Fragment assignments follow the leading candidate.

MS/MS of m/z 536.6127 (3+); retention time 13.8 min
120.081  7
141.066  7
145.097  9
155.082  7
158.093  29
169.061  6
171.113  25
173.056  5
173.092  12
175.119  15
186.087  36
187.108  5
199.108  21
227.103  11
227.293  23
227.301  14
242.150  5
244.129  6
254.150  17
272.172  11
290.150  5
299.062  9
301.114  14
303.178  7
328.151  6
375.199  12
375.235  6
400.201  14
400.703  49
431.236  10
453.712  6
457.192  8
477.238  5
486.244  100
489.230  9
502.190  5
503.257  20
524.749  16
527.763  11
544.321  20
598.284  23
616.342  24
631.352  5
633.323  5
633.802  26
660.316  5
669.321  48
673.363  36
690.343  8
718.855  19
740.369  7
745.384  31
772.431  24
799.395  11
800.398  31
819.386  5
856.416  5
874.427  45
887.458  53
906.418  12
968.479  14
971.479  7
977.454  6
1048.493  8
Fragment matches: 175.12 (y1) | 375.24 (y3) | 631.35 (y5) | 745.38 (y6) | 158.09 (y1-NH3) | 799.40 (y7-NH3) | 400.20 (y7-NH3²⁺) | 527.76 (y9-H2O²⁺) | 173.09 (a2)
Hits:
* AEVHVQQANQQLSR - low
Precursor neutral mass: 1606.816 Da

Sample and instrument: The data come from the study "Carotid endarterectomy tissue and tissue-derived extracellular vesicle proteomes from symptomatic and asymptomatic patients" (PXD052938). Species of origin: Homo sapiens. The protease here was trypsin. Precursors were fragmented using HCD; instrument: Orbitrap Exploris 480.